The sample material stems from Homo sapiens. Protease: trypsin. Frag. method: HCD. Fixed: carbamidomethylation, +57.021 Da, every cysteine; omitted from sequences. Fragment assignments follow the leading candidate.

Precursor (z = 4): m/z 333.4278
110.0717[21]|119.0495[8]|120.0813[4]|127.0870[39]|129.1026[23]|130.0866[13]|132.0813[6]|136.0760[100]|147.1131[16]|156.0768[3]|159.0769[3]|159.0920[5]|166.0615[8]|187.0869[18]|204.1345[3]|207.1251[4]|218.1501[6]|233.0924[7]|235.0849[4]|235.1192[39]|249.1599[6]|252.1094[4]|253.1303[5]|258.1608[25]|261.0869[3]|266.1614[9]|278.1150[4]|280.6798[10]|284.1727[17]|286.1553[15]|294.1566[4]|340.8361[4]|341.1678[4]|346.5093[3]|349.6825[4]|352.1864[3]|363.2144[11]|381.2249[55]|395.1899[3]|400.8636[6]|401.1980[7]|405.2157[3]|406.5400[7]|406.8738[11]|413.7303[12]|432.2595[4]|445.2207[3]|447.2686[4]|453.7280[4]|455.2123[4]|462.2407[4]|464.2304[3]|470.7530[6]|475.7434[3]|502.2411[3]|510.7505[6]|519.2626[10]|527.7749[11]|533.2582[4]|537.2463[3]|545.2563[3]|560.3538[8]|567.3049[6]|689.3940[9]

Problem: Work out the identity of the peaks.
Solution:
147.1131 → y_1 +K
204.1345 → y_2 +G
447.2686 → y_4 +RS
560.3538 → y_5 +I
280.6798 → y_5++
689.3940 → y_6 +E
413.7303 → y_7++ +H
470.7530 → y_8++ +N
527.7749 → y_9++ +N
352.1864 → y_9+++
406.5400 → y_10+++ +Y
129.1026 → y_1-H2O
130.0866 → y_1-NH3
405.2157 → y_7-NH3++
462.2407 → y_8-NH3++
519.2626 → y_9-NH3++
249.1599 → a_2
110.0717 → imm. H
136.0760 → imm. Y

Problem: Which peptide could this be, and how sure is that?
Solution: {"LYNNHEIRSGK": "confident, 99%"}

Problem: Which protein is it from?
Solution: Heterogeneous nuclear ribonucleoprotein Q (SYNCRIP, O60506), residues 222 to 232.

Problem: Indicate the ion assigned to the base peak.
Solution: m/z 136.0760 is due to imm. Y, that is, the immonium ion of tyrosine.

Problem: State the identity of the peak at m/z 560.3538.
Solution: That peak, m/z 560.3538, is y_5: the last 5 residues (IRSGK), charge 1+.